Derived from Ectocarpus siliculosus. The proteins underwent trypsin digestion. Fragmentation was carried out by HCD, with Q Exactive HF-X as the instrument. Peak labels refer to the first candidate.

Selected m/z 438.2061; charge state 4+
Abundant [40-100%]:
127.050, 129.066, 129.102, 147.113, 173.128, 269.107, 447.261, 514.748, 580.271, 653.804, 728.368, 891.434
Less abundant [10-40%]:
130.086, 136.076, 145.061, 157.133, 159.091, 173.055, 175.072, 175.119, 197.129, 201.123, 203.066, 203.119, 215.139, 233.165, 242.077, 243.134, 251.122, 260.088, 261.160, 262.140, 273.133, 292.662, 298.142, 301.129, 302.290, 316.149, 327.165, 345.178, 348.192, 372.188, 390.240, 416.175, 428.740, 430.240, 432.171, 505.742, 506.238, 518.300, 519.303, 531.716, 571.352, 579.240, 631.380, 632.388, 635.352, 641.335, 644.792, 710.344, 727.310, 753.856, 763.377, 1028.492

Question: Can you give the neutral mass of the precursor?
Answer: It comes to 1748.795 Da, via (m/z − 1.00728) × 4.

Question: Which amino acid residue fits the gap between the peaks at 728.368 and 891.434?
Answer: The match is tyrosine (Y): gap 163.066, residue mass 163.063.

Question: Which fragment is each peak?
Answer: {"y1": 147.11, "y4": 390.24, "y5": 447.26, "y6^2": 292.66, "y7": 641.34, "y8": 728.37, "y9": 891.43, "y10": 1028.49, "y10^2": 514.75, "y11^2": 580.27, "y12^2": 653.80, "y13^2": 710.34, "y14^2": 753.86, "b2": 129.07, "y1-H2O": 129.10, "y1-NH3": 130.09, "y10-H2O^2": 505.74, "y10-NH3^2": 506.24, "y12-H2O^2": 644.79, "internal SG-H2O": 127.05, "internal SG": 145.06, "internal GD": 173.06, "internal SL-CO": 173.13, "internal DS-CO": 175.07, "internal SL": 201.12, "internal DS": 203.07, "internal LF-CO": 233.17, "internal GDS-H2O": 242.08, "internal GDS": 260.09, "internal LF": 261.16, "internal MH": 269.11, "internal HY-CO": 273.13, "internal DSL-H2O": 298.14, "internal HY": 301.13, "internal DSL": 316.15, "internal SLF": 348.19, "internal FMH": 416.18, "internal MHY": 432.17, "internal FMHY": 579.24, "imm. Y": 136.08}

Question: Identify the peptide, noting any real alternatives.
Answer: AGDSLFMHYSGHGGSVK
Confidence: 99%
Lower-ranked matches: nothing close

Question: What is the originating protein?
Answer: Metacaspase (Esi_0024_0077, D8LJ59), residues 238 to 254; number of other genes with the same peptide: 1.

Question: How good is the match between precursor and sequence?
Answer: The theoretical value, m/z 438.2058, yields a relative error of +0.7 ppm.

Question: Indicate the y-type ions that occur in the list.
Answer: y1, y4, y5, y6, y7, y8, y9, y10, y11, y12, y13 and y14.